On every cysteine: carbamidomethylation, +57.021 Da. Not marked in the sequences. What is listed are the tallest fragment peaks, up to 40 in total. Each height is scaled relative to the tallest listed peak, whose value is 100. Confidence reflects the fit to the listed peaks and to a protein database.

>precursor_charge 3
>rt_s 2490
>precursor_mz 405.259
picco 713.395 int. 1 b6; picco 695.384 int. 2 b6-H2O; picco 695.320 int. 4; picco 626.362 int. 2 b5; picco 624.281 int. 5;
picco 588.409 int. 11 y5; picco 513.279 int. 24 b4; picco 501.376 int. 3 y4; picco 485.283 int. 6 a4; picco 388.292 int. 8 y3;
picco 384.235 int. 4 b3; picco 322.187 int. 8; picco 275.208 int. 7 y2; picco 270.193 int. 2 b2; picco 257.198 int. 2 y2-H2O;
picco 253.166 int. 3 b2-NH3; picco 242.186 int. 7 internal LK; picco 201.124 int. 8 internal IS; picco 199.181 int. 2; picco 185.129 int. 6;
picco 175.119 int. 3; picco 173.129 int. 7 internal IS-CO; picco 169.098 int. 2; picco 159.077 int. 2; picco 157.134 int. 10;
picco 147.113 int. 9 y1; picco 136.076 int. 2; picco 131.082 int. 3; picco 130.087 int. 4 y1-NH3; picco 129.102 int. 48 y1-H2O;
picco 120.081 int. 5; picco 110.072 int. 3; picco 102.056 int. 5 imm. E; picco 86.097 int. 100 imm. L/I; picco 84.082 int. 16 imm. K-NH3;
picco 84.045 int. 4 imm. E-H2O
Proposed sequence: LRNEISILKK, probability 99%
Calculated mass: 1212.7554 Da
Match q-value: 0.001

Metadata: enzyme=trypsin. Spectra were acquired on Q Exactive.